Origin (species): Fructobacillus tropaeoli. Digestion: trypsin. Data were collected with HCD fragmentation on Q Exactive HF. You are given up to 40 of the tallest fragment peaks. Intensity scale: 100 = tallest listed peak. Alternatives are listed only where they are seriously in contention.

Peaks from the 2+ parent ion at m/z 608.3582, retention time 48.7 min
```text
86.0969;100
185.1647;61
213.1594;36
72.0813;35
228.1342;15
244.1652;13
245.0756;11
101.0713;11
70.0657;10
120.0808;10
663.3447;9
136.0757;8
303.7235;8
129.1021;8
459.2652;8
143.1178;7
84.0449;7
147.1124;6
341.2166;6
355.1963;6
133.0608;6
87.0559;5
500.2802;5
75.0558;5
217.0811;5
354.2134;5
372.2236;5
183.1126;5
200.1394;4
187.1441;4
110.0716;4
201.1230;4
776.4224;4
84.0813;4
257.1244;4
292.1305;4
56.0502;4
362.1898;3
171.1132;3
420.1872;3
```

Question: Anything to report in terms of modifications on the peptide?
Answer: No, nothing to report.

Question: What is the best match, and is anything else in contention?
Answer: LVLNLYQQPK, probability 0.99

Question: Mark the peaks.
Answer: immonium L/I 86.0969, a2 185.1647, b2 213.1594, immonium V 72.0813, internal LN 228.1342, y2 244.1652, immonium Q 101.0713, immonium P 70.0657, y5 663.3447, immonium Y 136.0757, y1-18 129.1021, immonium Q-17 84.0449, y1 147.1124, internal LNL 341.2166, y3-17 355.1963, immonium N 87.0559, y4 500.2802, y3-18 354.2134, y3 372.2236, internal LN-28 200.1394, y6 776.4224, immonium K-17 84.0813, internal QQ 257.1244, internal YQ 292.1305, internal YQQ 420.1872